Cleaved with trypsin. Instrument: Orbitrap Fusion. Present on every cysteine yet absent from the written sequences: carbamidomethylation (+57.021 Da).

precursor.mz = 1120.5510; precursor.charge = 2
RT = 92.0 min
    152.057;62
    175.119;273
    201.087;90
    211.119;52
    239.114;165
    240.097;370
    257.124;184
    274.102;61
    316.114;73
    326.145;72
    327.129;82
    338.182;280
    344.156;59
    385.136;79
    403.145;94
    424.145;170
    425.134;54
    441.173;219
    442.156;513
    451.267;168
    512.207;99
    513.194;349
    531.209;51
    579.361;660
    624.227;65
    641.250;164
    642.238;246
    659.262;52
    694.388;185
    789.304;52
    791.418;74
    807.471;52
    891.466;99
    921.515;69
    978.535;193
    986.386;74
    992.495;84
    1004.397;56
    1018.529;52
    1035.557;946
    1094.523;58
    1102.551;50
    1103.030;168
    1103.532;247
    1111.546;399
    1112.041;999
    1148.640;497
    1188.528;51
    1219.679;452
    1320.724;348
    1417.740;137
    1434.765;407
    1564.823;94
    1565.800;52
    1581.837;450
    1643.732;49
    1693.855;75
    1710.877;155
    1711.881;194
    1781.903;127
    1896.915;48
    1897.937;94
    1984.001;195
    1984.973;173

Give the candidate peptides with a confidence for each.
QQSDAEFNTALGGNIDKIYR
Confidence: 99%

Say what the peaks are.
precursor-NH3++ 1112.041
y9 1035.557
y4 579.361
b4-NH3 442.156
y10 1148.640
y11 1219.679
y14 1581.837
y13 1434.765
precursor-H2O++ 1111.546
b2-NH3 240.097
b5-NH3 513.194
y12 1320.724
y2 338.182
y1 175.119
b6-NH3 642.238
b4-H2O 441.173
y15 iso1 1711.881
y8 978.535
y5 694.388
b2 257.124
y3 451.267
b2-H2O 239.114
b6-H2O 641.250
y15 1710.877
y13-NH3 1417.740
y16 1781.903
b5-H2O 512.207
y16++ 891.466
y14-NH3 1564.823
int. SDAE 403.145
int. AE 201.087
y18++ 992.495
b3-NH3 327.129
y15-NH3 1693.855
y14++ 791.418
int. DAE 316.114
b3-H2O 326.145
y7 921.515
int. SDA 274.102
b3 344.156
b9-NH3 1004.397
y9-NH3 1018.529
b7-NH3 789.304
y6 807.471
b6 659.262
b16-H2O 1643.732

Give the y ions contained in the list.
y1, y2, y3, y4, y5, y6, y7, y8, y9, y10, y11, y12, y13, y14, y15, y16 and y18.

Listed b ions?
b2, b3 and b6.